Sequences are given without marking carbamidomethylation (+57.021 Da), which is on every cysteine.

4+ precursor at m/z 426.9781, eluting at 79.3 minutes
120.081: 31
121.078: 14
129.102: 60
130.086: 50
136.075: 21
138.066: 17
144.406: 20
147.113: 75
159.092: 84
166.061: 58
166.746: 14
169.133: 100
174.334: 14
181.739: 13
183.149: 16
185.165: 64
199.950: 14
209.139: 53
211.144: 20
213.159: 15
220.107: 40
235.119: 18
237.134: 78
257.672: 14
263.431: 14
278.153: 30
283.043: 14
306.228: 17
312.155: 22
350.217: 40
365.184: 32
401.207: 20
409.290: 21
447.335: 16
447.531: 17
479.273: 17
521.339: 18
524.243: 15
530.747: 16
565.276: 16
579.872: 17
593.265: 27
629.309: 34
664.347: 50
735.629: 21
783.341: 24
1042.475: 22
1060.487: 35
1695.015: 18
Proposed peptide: VLVHPVDGSHWLSMK
ID confidence: firm, 99%
Calculated mass: 1703.8817 Da | Cleavages seen: 7 of 14 | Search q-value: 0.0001 | Protein's organism: Sparus aurata | Neutral mass: 1703.883 Da
Fragment assignments:
- y(1)+, 147.113
- y(2)+, 278.153
- y(3)+, 365.184
- y(5)+, 664.347
- y(6)++, 401.207
- y(9)+, 1060.487
- y(9)++, 530.747
- b(2)+, 213.159
- y(1)-H2O+, 129.102
- y(1)-NH3+, 130.086
- y(9)-H2O+, 1042.475
- a(2)+, 185.165
- int(PVD), 312.155
- int(LVH), 350.217
- int(PVDGSH), 593.265
- W immonium, 159.092

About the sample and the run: The sample under study is from Sparus aurata. Recorded for this sample: material: liver; trial: overcrowding; time: 54 days. The proteins had been digested by trypsin. Instrument for these spectra: Q Exactive.